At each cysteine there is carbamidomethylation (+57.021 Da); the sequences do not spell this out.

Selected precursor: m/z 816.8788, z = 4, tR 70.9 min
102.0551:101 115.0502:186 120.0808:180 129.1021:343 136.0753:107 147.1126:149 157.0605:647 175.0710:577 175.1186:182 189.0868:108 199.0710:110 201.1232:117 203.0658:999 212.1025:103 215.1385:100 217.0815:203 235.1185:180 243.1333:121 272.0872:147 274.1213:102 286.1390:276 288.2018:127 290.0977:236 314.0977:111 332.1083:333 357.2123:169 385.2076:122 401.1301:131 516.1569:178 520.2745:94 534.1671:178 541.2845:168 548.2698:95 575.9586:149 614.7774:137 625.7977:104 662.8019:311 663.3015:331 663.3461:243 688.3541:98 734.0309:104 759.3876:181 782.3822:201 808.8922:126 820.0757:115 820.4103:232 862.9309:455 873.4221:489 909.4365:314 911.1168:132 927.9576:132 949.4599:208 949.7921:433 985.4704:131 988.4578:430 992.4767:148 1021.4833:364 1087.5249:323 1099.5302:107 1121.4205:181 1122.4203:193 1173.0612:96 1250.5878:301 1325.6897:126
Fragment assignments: imm. E 102.0551, imm. F 120.0808, y1-18 129.1021, imm. Y 136.0753, y1 147.1126, a2 175.0710, int. ST 189.0868, int. SE-18 199.0710, b2 203.0658, int. PN 212.1025, int. SE 217.0815, b3-18 272.0872, int. IC 274.1213, int. STP 286.1390, b3 290.0977, int. DSE-18 314.0977, int. DSE 332.1083, b4-18 401.1301, b5-18 516.1569, b5 534.1671, y10^2 663.3461, y19^3 782.3822, y20^3 820.0757, y20^3 M+1 820.4103, y14^2 862.9309, y21^3 873.4221, y22^3 911.1168, y23^3 949.4599, y23^3 M+1 949.7921, y24^3 992.4767, y25^3 1021.4833, y18^2 1099.5302, y19^2 1173.0612, y10 1325.6897
Sequence: SDSEDICLFTKDEPNSTPEKTEQFYRK
Probability: 0.90
PTMs: only the fixed ones | Elemental formula: C140H214N36O52S | Monoisotopic mass: 3263.4929 Da | Protein match: Ribosomal L1 domain-containing protein 1 (RSL1D1, O76021) | Position in protein: 90-116 | Organism: Homo sapiens | Order taken from the database: S1-D2, T10-E13, P14-T17, P18-R26

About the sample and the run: Derived from Homo sapiens. The enzyme used for digestion was trypsin. Frag. method: HCD.